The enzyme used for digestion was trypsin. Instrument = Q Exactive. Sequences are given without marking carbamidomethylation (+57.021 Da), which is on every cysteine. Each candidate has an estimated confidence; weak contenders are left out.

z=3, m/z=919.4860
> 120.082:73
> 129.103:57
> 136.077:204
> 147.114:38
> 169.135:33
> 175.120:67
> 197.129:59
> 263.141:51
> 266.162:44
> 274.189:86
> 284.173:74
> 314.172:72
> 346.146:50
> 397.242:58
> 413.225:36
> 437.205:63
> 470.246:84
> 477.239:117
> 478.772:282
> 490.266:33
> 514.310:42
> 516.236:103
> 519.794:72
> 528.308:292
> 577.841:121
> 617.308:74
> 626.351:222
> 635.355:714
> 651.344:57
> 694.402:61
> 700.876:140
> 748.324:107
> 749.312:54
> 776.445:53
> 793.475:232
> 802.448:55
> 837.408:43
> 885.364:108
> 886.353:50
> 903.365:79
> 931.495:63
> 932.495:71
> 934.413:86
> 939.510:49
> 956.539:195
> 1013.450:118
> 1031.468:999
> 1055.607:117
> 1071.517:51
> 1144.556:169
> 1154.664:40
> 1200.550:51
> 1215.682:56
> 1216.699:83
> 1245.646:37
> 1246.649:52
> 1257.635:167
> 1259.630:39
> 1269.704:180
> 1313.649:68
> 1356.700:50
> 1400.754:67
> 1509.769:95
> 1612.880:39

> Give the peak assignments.
120.082 imm. F, 129.103 y1-H2O, 136.077 imm. Y, 147.114 y1, 263.141 internal VY, 266.162 y2-H2O, 284.173 y2, 314.172 internal VVD, 346.146 internal VDM, 397.242 b7^2, 413.225 b3, 477.239 internal YVVD, 478.772 b8^2, 516.236 y9^2, 519.794 b9-NH3^2, 528.308 b9^2, 577.841 b10^2, 617.308 y5, 626.351 b11-H2O^2, 635.355 b11^2, 694.402 b6, 700.876 b12^2, 776.445 b7-NH3, 793.475 b7, 934.413 y8, 939.510 b8-NH3, 956.539 b8, 1013.450 y9-H2O, 1031.468 y9, 1055.607 b9, 1144.556 y10, 1154.664 b10, 1257.635 y11, 1269.704 b11, 1356.700 y12, 1400.754 b12, 1612.880 b14

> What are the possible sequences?
1) QQRPLAVYVVDMVLLPGEMFGEHK 99%

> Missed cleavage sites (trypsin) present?
Missed sites: 0.